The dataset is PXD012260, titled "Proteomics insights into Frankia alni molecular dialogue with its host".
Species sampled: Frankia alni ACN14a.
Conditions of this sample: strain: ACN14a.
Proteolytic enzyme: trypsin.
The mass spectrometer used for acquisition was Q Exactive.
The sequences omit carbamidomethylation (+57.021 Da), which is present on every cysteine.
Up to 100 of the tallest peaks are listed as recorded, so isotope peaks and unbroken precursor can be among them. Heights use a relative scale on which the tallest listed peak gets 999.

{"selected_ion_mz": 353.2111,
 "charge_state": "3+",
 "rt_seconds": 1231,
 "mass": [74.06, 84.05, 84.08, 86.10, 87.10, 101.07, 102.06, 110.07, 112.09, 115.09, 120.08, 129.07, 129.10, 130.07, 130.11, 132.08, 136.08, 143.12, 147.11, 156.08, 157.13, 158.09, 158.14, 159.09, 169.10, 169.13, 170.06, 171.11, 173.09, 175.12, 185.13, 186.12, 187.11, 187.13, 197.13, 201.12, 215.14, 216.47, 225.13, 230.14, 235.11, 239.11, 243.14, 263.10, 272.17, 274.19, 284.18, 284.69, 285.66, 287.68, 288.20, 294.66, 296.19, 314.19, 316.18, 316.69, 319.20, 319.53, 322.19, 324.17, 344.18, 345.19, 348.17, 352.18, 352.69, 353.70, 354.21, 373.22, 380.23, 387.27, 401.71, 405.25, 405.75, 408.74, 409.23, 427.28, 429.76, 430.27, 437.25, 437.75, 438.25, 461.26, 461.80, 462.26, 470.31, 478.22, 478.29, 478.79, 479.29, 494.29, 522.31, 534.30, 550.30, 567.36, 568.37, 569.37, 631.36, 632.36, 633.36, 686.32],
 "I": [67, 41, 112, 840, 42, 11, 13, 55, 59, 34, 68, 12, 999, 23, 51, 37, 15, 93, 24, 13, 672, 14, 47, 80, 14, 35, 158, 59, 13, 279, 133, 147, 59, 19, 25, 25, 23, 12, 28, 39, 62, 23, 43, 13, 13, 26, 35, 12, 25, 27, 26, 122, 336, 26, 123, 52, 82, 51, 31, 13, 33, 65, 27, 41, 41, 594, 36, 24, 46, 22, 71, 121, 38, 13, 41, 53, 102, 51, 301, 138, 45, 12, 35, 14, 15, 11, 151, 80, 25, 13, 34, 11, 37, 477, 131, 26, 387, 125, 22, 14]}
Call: ALGGKPM[Oxidation]LVR (0.99)
Modifications: oxidation on M7; Formula: C46H84N14O12S; Monoisotopic mass: 1056.6114 Da; Error: +0.1 ppm; Taxon: Frankia alni; Residues the ladder does not order: A1-L2, P6-M7
Interpreted peaks:
y1	175.12
y2	274.19
y3	387.27
y5	631.36
y5(2+)	316.18
y6(2+)	380.23
y7(2+)	408.74
y8(2+)	437.25
b2	185.13
y1-17	158.09
y4-64	470.31
y5-64	567.36
y5-64(2+)	284.18
y8-64(2+)	405.25
a2	157.13
internal GGK	243.14
Imm-K-17	84.08
Imm-L/I	86.10
Imm-R-17	112.09
Imm-L/I isotope	87.10
a2 isotope	158.14
y5-64(2+) isotope	284.69
y5(2+) isotope	316.69
y8-64(2+) isotope	405.75
y8(2+) isotope	437.75
y5-64 isotope	568.37
y5-64 2nd isotope	569.37
y5 isotope	632.36